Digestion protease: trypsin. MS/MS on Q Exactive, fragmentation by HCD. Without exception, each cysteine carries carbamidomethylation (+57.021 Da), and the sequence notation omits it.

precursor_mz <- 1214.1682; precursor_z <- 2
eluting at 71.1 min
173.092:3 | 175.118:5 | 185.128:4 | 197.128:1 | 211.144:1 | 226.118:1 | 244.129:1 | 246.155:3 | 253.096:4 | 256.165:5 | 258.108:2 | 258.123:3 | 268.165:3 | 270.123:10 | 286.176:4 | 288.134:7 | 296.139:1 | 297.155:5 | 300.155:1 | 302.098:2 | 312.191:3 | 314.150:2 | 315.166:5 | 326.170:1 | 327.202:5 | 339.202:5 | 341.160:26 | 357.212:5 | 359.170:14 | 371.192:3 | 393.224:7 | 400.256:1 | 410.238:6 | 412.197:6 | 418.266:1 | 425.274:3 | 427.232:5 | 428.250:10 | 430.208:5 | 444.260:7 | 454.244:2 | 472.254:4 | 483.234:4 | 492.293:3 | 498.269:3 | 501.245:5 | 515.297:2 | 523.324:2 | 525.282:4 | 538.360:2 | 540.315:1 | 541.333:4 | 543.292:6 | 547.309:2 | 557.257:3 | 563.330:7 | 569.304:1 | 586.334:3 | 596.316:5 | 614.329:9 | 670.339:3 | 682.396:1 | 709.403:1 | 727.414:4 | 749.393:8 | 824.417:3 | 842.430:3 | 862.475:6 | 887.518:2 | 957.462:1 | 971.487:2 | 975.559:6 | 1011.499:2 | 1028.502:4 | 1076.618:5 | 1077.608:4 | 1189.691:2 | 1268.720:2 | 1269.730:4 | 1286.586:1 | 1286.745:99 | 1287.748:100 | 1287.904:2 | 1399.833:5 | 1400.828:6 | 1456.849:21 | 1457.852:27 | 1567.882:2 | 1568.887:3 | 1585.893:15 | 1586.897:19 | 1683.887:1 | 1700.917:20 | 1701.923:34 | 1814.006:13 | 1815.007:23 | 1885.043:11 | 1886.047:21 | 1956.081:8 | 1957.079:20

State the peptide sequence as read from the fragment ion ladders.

Precursor m/z 1214.1682, charge 2+, neutral mass 2426.322 Da.

The y series goes from the C-terminus, and its starting value is water plus a proton (19.018):
y1 175.118: +156.100 = R
y2 246.155: +71.037 = A
y3 393.224: +147.069 = F
y4 492.293: +99.069 = V
y5 563.330: +71.037 = A
y 749.393: +186.063 = maybe W, or A + D, or E + G; order not shown
y 862.475: +113.082 = L/I
y 975.559: +113.084 = L/I
y 1076.618: +101.059 = T
y 1189.691: +113.073 = L/I
y 1286.745: +97.054 = P
y 1399.833: +113.088 = L/I
y 1456.849: +57.016 = G
y 1585.893: +129.044 = E
y 1700.917: +115.024 = D
y 1814.006: +113.089 = L/I
y 1885.043: +71.037 = A
y 1956.081: +71.038 = A
Last y ion to MH+: 471.25 = a stretch that the mass alone does not identify

b series from the N-terminal end, starting value H+ (1.007):
b2 288.134: +287.127 = maybe M + R, or T + W; order not shown
b3 359.170: +71.036 = A
b4 472.254: +113.084 = L/I
b5 543.292: +71.038 = A
b6 614.329: +71.037 = A
b7 727.414: +113.085 = L/I
b9 971.487: +244.073 = maybe D + E, or M(+15.99) + P; order not shown
b10 1028.502: +57.015 = G

Result: [gap 287.127]ALAALDEGLPLTLL[gap 186.063]AVFAR, incomplete where a mass is shown. Any L could be I.

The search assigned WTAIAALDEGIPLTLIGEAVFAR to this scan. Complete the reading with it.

WT accounts for the 287.127 gap (calc. 287.127).
GE accounts for the 186.063 gap (calc. 186.064).
Peptide mass: 2426.321 Da (calculated).

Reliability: firm
What each peak is: 173.092 = int TA, 175.118 = y1, 185.128 = int AI, 211.144 = int IP, 246.155 = y2, 256.165 = int AIA, 258.108 = int GEA, 268.165 = int GIP, 270.123 = b2-18, 286.176 = int TAI, 288.134 = b2, 300.155 = int ALD, 302.098 = int DEG, 312.191 = int PLT, 327.202 = int AIAA, 341.160 = b3-18, 357.212 = int TAIA, 359.170 = b3, 371.192 = int AALD, 393.224 = y3, 425.274 = int IPLT, 444.260 = a4, 454.244 = b4-18, 472.254 = b4, 492.293 = y4, 515.297 = a5, 525.282 = b5-18, 538.360 = int PLTLI, 543.292 = b5, 563.330 = y5, 586.334 = a6, 596.316 = b6-18, 614.329 = b6, 709.403 = b7-18, 727.414 = b7, 749.393 = y7, 862.475 = y8, 971.487 = b9, 975.559 = y9, 1028.502 = b10, 1076.618 = y10, 1189.691 = y11, 1269.730 = y12-17, 1286.745 = y12, 1287.748 = y12 13C, 1399.833 = y13, 1400.828 = y13 13C, 1456.849 = y14, 1457.852 = y14 13C, 1567.882 = y15-18, 1568.887 = y15-18 13C, 1585.893 = y15, 1586.897 = y15 13C, 1683.887 = y16-17, 1700.917 = y16, 1701.923 = y16 13C, 1814.006 = y17, 1815.007 = y17 13C, 1885.043 = y18, 1886.047 = y18 13C, 1956.081 = y19